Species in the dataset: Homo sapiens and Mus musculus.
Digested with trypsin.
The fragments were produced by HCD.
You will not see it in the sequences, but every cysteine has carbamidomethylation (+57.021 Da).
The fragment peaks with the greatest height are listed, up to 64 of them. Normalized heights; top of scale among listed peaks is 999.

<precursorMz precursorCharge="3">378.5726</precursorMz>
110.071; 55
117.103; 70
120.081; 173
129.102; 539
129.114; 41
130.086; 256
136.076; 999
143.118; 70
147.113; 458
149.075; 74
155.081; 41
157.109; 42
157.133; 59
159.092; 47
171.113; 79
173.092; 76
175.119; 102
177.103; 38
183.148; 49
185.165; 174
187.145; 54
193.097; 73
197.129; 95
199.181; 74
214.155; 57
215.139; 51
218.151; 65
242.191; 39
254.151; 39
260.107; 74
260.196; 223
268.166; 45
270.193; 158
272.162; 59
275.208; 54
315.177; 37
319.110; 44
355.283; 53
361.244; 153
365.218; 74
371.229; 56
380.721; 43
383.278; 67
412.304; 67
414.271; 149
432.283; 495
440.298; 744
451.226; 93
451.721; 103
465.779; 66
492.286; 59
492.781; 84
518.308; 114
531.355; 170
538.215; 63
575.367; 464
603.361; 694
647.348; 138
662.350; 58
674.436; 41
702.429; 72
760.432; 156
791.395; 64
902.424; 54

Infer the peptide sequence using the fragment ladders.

The neutral mass calculated from the precursor m/z 378.5726 and charge 3+ is 1132.696 Da.

y series, C-terminal end first, starting from the mass of water plus a proton (19.018):
y1 147.113: +128.095 = K
y2 260.196: +113.083 = L/I
y3 361.244: +101.048 = T
y4 432.283: +71.039 = A
y5 531.355: +99.072 = V
Difference between MH+ and the last y ion: 602.35 = a gap that this step does not resolve

From the N-terminus, the b series, with one proton (1.007) as its origin:
b2 270.193: +269.186 = maybe L/I + R; order not shown
b3 383.278: +113.085 = L/I
b4 440.298: +57.020 = G
b5 603.361: +163.063 = Y
b6 702.429: +99.068 = V

Putting the steps together: <gap 269.186>LGYVATLK. This is not a full sequence. L is written for L/I.

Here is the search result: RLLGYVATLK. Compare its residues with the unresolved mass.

RL accounts for the 269.186 gap (calc. 269.185).
Calculated mass 1132.697 Da; observed 1132.696 Da.

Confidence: 99%
Peak identities: y1+ (147.113); y2+ (260.196); y3+ (361.244); y4+ (432.283); y5+ (531.355); b2+ (270.193); b3+ (383.278); b4+ (440.298); b5+ (603.361); b6+ (702.429); y1-H2O+ (129.102); y1-NH3+ (130.086); y4-H2O+ (414.271); a1+ (129.114); a3+ (355.283); a4+ (412.304); a5+ (575.367); a6+ (674.436); LG-CO internal (143.118); AT-H2O internal (155.081); LG internal (171.113); AT internal (173.092); TL-CO internal (187.145); TL-H2O internal (197.129); TL internal (215.139); VAT-H2O internal (254.151); VAT internal (272.162); imm Y (136.076)